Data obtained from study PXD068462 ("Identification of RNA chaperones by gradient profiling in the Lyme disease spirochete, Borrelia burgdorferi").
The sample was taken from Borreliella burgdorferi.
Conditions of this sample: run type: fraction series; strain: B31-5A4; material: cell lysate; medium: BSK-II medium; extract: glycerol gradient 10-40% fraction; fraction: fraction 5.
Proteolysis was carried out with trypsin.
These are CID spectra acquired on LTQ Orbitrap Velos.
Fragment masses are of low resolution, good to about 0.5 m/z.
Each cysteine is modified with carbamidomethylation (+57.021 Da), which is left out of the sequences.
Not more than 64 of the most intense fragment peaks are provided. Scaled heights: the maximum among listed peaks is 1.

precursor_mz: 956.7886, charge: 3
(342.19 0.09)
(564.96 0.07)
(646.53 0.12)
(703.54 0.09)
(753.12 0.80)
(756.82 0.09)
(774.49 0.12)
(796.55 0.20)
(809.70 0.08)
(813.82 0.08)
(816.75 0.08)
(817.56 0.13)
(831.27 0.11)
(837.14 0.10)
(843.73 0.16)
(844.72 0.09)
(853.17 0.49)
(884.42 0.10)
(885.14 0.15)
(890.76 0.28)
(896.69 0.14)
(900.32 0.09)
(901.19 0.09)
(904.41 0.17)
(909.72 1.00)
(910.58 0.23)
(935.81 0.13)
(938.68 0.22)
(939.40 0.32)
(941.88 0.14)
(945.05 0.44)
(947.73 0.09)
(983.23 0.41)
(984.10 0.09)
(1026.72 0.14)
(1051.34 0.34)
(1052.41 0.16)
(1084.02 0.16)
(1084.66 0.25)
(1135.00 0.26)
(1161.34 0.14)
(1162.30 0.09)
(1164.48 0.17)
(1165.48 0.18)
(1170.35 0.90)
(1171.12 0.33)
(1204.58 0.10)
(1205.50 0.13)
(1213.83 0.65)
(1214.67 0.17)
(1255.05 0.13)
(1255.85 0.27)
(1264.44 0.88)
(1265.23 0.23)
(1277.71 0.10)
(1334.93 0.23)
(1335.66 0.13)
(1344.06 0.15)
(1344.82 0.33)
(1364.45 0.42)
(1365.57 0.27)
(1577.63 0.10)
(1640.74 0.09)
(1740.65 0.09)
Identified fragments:
y2+	342.19
y8+	904.41
y9+	1051.34
y10+	1164.48
y12+	1364.45
y14+	1577.63
y15+	1740.65
y24++	1334.93
b8+	817.56
b11++	564.96
b12++	646.53
b13++	703.54
b14++	753.12
b15++	796.55
b16++	853.17
b17++	909.72
b18++	983.23
b19++	1026.72
b20++	1084.02
b21++	1135.00
b21+++	756.82
b22++	1170.35
b23++	1213.83
b23+++	809.70
b24++	1264.44
b25++	1344.06
y9+ M+1	1052.41
y12+ M+1	1365.57
Call: TVDKSTGKPTLYNVSLIM(+15.99)SDTASTCY
Posterior probability: 99%
Share of listed intensity explained: 59%
Backbone bonds with an ion: 17 of 25
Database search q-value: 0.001
Observed mass: 2867.344 Da
Order not shown by the fragments: T1-V2, D3-K8, P9-L11